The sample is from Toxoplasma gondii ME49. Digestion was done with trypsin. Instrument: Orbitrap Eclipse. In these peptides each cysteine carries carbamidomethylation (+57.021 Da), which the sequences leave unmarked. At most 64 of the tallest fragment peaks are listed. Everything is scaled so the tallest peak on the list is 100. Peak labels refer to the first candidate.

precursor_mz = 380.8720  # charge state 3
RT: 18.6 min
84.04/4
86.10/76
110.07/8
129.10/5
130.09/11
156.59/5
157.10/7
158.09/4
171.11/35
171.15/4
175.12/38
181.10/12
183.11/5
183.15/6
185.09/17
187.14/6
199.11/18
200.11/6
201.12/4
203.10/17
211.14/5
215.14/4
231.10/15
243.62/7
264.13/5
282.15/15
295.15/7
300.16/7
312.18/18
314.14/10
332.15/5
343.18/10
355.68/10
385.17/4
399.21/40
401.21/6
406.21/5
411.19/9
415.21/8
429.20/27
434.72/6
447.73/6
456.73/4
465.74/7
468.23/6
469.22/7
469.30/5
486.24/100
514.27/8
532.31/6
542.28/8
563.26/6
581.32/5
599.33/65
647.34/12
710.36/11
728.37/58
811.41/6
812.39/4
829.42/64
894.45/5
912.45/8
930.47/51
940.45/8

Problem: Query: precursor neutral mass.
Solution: Taking the proton mass 1.00728 off the m/z and then multiplying by 3 gives 1139.594 Da.

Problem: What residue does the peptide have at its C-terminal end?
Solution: R (arginine).

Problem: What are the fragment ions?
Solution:
E-18 immonium	84.04
L/I immonium	86.10
H immonium	110.07
y(2)^2+	156.59
y(1)-17	158.09
int PT-28	171.11
y(1)	175.12
int PT-18	181.10
int LS-18	183.11
a(2)	183.15
int TT-18	185.09
int PT	199.11
y(3)^2+	200.11
int LS	201.12
int TT	203.10
b(2)	211.14
int TE	231.10
y(4)^2+	243.62
y(2)-17	295.15
y(2)	312.18
int TTE-18	314.14
int TTE	332.15
y(9)^3+	343.18
y(6)-18^2+	355.68
y(3)	399.21
y(7)-18^2+	406.21
y(7)^2+	415.21
int PTTE	429.20
y(8)-18^2+	456.73
y(8)^2+	465.74
y(4)-18	468.23
y(4)-17	469.22
y(4)	486.24
b(5)	542.28
y(5)-18	581.32
y(5)	599.33
y(6)-18	710.36
y(6)	728.37
y(7)-17	812.39
y(8)-18	912.45
y(8)	930.47

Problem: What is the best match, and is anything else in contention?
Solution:
1. IPTTELSSHR, 99%